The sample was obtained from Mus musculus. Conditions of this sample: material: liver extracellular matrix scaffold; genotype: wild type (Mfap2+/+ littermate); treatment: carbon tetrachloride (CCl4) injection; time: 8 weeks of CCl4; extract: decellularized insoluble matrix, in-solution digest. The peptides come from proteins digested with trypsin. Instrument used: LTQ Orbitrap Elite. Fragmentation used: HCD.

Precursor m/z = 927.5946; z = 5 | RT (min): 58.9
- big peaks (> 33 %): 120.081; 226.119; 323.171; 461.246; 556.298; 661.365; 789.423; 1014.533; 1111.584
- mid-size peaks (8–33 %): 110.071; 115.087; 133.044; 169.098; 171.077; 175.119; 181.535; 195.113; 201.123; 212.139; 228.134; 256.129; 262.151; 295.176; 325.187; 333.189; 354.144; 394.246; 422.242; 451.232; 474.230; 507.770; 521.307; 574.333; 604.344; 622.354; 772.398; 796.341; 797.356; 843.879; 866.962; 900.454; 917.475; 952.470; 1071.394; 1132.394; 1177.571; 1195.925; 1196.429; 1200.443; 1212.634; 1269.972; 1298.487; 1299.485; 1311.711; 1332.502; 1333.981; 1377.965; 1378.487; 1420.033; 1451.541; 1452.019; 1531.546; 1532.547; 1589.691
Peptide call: C(pyrocam)IPASFHC(cam)DEESDC(cam)PDRSDEFGC(cam)M(ox)PPQVVTPPQQSIQASR
Confidence in the match: 25%
Runners-up: none of these (confidence 75%)
Precursor neutral mass: 4632.937 Da
What each peak is:
y10(2+) 556.298
y7 789.423
y10 1111.584
int(PPQ) 323.171
y6 661.365
y9 1014.533
int(PQ) 226.119
imm(F) 120.081
y4 461.246
b20(2+) iso1 1196.429
int(PPQV) 422.242
int(PPQVV) 521.307
int(PPQVVT) 622.354
y5 574.333
y9(2+) 507.770
y11 1212.634
y8 917.475
b13 iso1 1532.547
y8-NH3 900.454
y1 175.119
b13 1531.546
b20(2+) 1195.925
y3 333.189
int(PQV) 325.187
int(PP) 195.113
b7 796.341
int(VT) 201.123
y16(2+) 866.962
y7-NH3 772.398
b9 1071.394
y2 262.151
imm(H) 110.071
y12 1311.711
int(PPQQ) 451.232
int(QV) 228.134
int(PA) 169.098
b10 1200.443
int(PAS) 256.129
b3 354.144
imm(C(cam)) 133.044